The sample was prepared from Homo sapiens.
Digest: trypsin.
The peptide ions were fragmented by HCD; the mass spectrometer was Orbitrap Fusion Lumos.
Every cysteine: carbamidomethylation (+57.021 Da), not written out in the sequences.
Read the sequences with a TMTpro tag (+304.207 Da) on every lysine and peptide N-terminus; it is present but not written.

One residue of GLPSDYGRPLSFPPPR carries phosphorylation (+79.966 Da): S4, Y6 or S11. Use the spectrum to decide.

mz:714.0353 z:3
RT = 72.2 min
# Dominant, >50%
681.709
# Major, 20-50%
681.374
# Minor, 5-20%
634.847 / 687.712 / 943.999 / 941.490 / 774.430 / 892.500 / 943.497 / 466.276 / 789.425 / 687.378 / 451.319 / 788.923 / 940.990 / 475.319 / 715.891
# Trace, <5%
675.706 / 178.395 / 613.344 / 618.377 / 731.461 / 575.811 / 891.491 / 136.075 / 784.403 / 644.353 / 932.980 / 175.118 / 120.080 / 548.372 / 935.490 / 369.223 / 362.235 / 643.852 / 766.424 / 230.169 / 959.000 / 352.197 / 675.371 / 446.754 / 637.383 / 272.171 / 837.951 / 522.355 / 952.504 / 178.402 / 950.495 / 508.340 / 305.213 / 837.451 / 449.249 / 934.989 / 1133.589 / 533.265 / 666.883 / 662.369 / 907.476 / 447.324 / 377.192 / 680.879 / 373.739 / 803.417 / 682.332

Site = S11; peptide = GLPSDYGRPLS(ph)FPPPR. A fit to b8++ at 575.811 and b10++ at 680.879 is obtained with S11 and not with Y6. Supporting ion data: b8++ at 575.811, b10++ at 680.879 and b5+ at 774.430. Fit: S11, not S4.

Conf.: 0.99
Assignments: 120.080 [F immonium] | 136.075 [Y immonium] | 175.118 [y1+] | 272.171 [y2+] | 305.213 [cleaved tag] | 352.197 [y3-NH3+] | 362.235 [b1+] | 369.223 [y3+] | 377.192 [int. YGR] | 446.754 [y8-H3PO4++] | 447.324 [a2+] | 449.249 [y4-NH3+] | 466.276 [y4+] | 475.319 [b2+] | 575.811 [b8++] | 613.344 [y5+] | 634.847 [y11-H3PO4++] | 680.879 [b10++] | 681.374 [precursor-H3PO4+++] | 774.430 [b5+] | 784.403 [y14-H3PO4++] | 788.923 [b12-H3PO4++] | 789.425 [b12-H3PO4++ isotope] | 837.451 [b13-H3PO4++] | 837.951 [b13-H3PO4++ isotope] | 892.500 [y8-H3PO4+] | 1133.589 [b8-NH3+]